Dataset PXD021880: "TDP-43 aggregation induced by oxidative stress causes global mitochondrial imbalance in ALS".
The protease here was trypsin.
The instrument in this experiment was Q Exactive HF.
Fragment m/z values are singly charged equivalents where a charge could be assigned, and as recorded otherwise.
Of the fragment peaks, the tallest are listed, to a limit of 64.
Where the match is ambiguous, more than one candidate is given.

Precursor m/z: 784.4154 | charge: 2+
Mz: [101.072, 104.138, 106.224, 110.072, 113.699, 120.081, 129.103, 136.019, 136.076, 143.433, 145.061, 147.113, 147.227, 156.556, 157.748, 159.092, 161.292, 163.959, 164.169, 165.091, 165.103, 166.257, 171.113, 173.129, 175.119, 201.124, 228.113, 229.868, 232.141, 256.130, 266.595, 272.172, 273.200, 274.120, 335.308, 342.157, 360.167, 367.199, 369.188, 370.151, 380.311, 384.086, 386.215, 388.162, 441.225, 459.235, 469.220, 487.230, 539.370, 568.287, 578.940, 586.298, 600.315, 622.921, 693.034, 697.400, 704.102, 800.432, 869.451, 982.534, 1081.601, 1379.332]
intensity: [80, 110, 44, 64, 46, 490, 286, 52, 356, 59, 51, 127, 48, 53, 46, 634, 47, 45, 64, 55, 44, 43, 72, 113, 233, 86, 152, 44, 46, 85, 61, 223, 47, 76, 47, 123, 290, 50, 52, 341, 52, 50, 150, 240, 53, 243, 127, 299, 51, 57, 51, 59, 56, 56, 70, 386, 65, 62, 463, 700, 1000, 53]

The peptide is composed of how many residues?
The peptide is 14 residues long.

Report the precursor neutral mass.
1566.816 Da = 2 × (m/z − 1.00728).

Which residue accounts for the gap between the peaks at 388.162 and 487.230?
Between the peaks lies a gap of 99.068, matching valine (V), for which the residue mass is 99.068.

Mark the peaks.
{"internal GS": 145.061, "Imm-W": 159.092, "y1": 175.119, "y2": 272.172, "internal SW": 274.120, "a4": 360.167, "y3-NH3": 369.188, "b4-H2O": 370.151, "y3": 386.215, "b4": 388.162, "a5": 459.235, "b5-H2O": 469.220, "b5": 487.230, "b6-H2O": 568.287, "b6": 586.298, "y6": 697.400, "y7": 869.451, "y8": 982.534, "y9": 1081.601}

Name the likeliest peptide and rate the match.
* GGSWVVID[+57.0215]PTINPR	very likely, 90%

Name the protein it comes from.
Acetyl-CoA carboxylase 1 (Acaca, Q5SWU9), residues 2089 to 2102.

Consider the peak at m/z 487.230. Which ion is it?
The peak at m/z 487.230 is the ion b5, which here means the first 5 residues (GGSWV), charge 1+.

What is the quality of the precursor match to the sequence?
The theoretical value, m/z 784.4150, yields a relative error of +0.5 ppm.